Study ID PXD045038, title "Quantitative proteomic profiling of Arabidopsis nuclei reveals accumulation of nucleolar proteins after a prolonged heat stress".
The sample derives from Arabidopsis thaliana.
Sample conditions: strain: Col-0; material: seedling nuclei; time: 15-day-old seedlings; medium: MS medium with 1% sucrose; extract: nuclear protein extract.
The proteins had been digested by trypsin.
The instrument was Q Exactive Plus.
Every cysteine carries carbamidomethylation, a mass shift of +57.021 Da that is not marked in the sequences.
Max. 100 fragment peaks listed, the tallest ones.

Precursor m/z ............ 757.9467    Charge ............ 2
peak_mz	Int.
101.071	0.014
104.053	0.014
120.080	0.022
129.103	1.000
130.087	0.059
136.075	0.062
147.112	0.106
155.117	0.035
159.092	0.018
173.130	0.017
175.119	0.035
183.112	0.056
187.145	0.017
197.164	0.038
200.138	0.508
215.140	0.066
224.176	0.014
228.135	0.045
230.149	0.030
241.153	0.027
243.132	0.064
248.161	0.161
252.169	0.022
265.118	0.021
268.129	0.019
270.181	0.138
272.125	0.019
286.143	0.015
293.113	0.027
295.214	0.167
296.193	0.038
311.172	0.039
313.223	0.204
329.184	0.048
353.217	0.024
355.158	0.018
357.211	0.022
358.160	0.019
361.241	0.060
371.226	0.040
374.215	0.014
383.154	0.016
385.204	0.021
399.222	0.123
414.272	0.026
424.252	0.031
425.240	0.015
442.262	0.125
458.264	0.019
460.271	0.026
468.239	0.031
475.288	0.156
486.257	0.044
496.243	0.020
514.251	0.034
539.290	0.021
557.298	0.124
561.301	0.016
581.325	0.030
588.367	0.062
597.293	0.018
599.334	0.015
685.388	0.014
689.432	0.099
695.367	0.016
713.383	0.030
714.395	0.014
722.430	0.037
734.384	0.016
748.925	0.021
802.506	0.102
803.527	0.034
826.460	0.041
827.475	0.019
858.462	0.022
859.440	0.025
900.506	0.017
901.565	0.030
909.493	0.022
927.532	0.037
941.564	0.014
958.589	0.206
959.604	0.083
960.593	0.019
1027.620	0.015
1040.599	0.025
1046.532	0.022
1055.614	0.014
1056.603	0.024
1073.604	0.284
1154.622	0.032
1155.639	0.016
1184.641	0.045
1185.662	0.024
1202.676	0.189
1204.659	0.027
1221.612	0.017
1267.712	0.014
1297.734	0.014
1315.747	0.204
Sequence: AKLEN(deam)GVLTINLTK - 0.99
Modifications: deamidation on N5; Molecular formula: C67H119N17O22; Monoisotopic mass: 1513.8716 Da; Explained intensity: 81%; Precursor neutral mass: 1513.879 Da
Assignments:
- y1-H2O, 129.103
- b2, 200.138
- y10, 1073.604
- y9, 958.589
- b3, 313.223
- y12, 1315.747
- y11, 1202.676
- b3-H2O, 295.214
- y2, 248.161
- y4, 475.288
- GVL internal, 270.181
- b4, 442.262
- b5, 557.298
- y1, 147.112
- y7, 802.506
- y6, 689.432
- LT internal, 215.140
- LE internal, 243.132
- y5, 588.367
- y3, 361.241
- y1-NH3, 130.087
- b2-NH3, 183.112
- TIN internal, 329.184
- y11-H2O, 1184.641
- IN internal, 228.135
- KLEN(deam) internal, 486.257
- b8, 826.460
- KLE internal, 371.226
- TIN-H2O internal, 311.172
- b3-NH3, 296.193
- y13++, 722.430
- b9, 927.532
- b11, 1154.622
- b4-H2O, 424.252
- b7, 713.383
- y8, 901.565
- y2-H2O, 230.149
- a4, 414.272
- b10, 1040.599
- KLE-H2O internal, 353.217
- y10-NH3, 1056.603
- b9-H2O, 909.493
- b5-H2O, 539.290
- precursor-H2O++, 748.925
- y4-NH3, 458.264
- LEN(deam) internal, 358.160
- N(deam)GV internal, 272.125
- b6-NH3, 597.293
- LT-CO internal, 187.145
- b7-H2O, 695.367
- b4-NH3, 425.240
- y9-NH3, 941.564
- b12, 1267.712
- y10-H2O, 1055.614
- a7, 685.388
- y12-H2O, 1297.734